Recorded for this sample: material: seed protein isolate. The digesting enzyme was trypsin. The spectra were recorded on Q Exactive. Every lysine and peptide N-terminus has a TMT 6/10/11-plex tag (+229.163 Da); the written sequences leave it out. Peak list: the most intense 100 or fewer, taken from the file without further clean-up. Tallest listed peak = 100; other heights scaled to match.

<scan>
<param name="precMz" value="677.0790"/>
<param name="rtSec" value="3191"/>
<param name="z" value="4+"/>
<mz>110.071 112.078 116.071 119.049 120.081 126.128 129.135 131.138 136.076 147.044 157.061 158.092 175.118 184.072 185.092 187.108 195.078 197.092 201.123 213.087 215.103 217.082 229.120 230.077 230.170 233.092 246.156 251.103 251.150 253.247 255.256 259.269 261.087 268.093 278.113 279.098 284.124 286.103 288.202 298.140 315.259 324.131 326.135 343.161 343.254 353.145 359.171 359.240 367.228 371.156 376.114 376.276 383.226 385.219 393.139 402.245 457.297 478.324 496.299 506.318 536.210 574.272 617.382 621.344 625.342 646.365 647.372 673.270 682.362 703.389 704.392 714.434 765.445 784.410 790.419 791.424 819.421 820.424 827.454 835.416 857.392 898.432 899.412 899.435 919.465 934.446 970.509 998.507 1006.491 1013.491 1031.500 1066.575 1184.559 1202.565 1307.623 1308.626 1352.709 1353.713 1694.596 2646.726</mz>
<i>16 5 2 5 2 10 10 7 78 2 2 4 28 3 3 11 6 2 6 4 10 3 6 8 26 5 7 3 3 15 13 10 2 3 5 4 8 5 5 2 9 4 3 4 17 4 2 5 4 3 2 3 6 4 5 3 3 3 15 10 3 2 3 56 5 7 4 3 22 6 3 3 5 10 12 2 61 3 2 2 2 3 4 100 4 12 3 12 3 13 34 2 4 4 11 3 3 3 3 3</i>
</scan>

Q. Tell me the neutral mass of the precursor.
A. Evaluating 4 × (m/z − 1.00728) gives 2704.287 Da.

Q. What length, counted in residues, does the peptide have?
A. Length: 21 residues.

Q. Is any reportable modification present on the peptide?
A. No.

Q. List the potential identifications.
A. IYDYDVYNDLGNPDHGEHLAR
Probability: 99%
Lower-ranked matches: none found

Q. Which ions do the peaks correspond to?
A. y1 (175.12), y2 (246.16), y3 (359.24), y4 (496.30), y5 (625.34), y6 (682.36), y7 (819.42), y8 (934.45), y9 (1031.50), y11 (1202.57), b1 (343.25), b2 (506.32), b3 (621.34), b4 (784.41), b5 (899.44), b6 (998.51), y1-NH3 (158.09), y9-H2O (1013.49), y11-H2O (1184.56), a1 (315.26), a2 (478.32), a6 (970.51), PD-CO internal (185.09), DV-CO internal (187.11), DL-CO internal (201.12), PD internal (213.09), DV internal (215.10), DL internal (229.12), ND internal (230.08), YD-CO internal (251.10), HL internal (251.15), YN internal (278.11), YD internal (279.10), HGE internal (324.13), NDL internal (343.16), YND internal (393.14), PDHGE internal (536.21), PDHGEH internal (673.27), imm. H (110.07), imm. Y (136.08), whole tag (230.17), reporter ion (126.13), reporter ion (129.14), reporter ion (131.14), y7 13C (820.42)

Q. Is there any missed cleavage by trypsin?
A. Count: 0.

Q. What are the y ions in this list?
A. y1, y2, y3, y4, y5, y6, y7, y8, y9 and y11.

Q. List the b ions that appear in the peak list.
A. b1, b2, b3, b4, b5 and b6.

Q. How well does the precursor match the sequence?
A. Since the calculated m/z is 677.0753, the error works out to +5.5 ppm.